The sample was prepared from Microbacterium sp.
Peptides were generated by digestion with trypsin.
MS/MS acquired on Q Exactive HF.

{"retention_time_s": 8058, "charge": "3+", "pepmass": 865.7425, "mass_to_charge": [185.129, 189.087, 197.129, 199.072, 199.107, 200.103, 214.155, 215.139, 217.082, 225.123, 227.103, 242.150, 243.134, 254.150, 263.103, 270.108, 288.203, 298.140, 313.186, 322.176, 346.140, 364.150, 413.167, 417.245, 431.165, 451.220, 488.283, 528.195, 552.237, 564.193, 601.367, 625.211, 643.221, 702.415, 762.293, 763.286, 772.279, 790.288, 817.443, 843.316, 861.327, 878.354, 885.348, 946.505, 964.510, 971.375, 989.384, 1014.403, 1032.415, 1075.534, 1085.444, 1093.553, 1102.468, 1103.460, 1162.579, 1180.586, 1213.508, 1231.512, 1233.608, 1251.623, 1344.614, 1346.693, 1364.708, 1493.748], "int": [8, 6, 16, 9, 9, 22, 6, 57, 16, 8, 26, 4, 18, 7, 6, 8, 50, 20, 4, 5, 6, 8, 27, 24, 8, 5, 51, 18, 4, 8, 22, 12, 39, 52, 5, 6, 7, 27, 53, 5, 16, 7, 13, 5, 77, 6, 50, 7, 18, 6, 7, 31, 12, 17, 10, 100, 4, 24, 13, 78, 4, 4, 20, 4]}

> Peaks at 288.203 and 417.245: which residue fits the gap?
Here the gap is 129.042, a match for glutamate (E) with its residue mass of 129.043.

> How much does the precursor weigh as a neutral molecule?
Evaluating 3 × (m/z − 1.00728) gives 2594.206 Da.

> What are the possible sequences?
ELPEADDDFAQIASEFDTIAELR
Confidence: 99%

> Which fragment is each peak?
mz,ion
1180.586,y10
1251.623,y11
964.510,y8
215.139,a2
817.443,y7
702.415,y6
488.283,y4
288.203,y2
643.221,int. PEADDD
1093.553,y9
413.167,int. PEAD
227.103,int. PE
417.245,y3
1231.512,b11
200.103,int. AQ
601.367,y5
298.140,int. PEA
1364.708,y12
528.195,int. PEADD
1032.415,b9
243.134,b2
1103.460,b10
217.082,int. SE
885.348,b8
1162.579,y10-18
199.072,int. SE-18
199.107,int. PE-28
225.123,b2-18
364.150,int. SEF
185.129,int. IA
1014.403,b9-18
1085.444,b10-18
263.103,int. DF
214.155,int. QI-28
189.087,int. SE-28
346.140,int. SEF-18
1075.534,y9-18
322.176,b3-18
451.220,b4-18
946.505,y8-18
242.150,int. QI
1213.508,b11-18
313.186,int. AQI
1346.693,y12-18